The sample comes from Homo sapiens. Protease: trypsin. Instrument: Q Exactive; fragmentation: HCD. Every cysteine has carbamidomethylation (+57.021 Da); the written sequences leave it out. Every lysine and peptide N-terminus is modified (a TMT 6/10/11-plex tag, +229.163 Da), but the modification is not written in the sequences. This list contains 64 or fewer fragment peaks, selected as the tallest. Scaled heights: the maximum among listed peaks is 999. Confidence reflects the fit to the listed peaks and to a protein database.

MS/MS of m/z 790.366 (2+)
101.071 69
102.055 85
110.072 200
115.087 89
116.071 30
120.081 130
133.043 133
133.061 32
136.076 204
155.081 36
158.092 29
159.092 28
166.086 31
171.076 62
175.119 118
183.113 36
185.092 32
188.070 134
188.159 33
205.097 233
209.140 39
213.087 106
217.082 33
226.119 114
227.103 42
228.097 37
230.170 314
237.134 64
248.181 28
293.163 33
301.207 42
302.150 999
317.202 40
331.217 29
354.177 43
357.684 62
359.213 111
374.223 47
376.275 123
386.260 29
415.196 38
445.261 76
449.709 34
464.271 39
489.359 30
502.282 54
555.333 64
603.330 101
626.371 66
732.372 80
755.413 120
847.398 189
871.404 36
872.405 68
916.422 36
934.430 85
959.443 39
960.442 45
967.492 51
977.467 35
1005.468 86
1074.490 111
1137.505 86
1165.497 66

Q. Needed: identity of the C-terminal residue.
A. The residue is tryptophan (W).

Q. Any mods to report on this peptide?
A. No, none.

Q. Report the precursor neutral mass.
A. 1578.717 Da. Working: subtract the proton mass 1.00728 from the m/z, then multiply by 2.

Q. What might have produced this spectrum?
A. {"SGAGTEDSACIPW": 0.99}

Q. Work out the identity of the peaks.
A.
205.10	y1
302.15	y2
317.20	b1
374.22	b2
445.26	b3
502.28	b4
603.33	b5
732.37	b6
847.40	b7
934.43	b8
1005.47	b9
1165.50	b10
916.42	b8-H2O
977.47	a9
1137.51	a10
102.06	imm(E)
133.04	imm(C(cam))
159.09	imm(W)
230.17	cleaved tag

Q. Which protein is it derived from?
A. Ceruloplasmin (CP, P00450), residues 865 to 877.

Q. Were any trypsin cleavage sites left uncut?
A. No, none.

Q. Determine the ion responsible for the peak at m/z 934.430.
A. m/z 934.430 is labelled b8, which refers to the first 8 residues (SGAGTEDS), charge 1+.

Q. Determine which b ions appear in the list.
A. b1, b2, b3, b4, b5, b6, b7, b8, b9 and b10.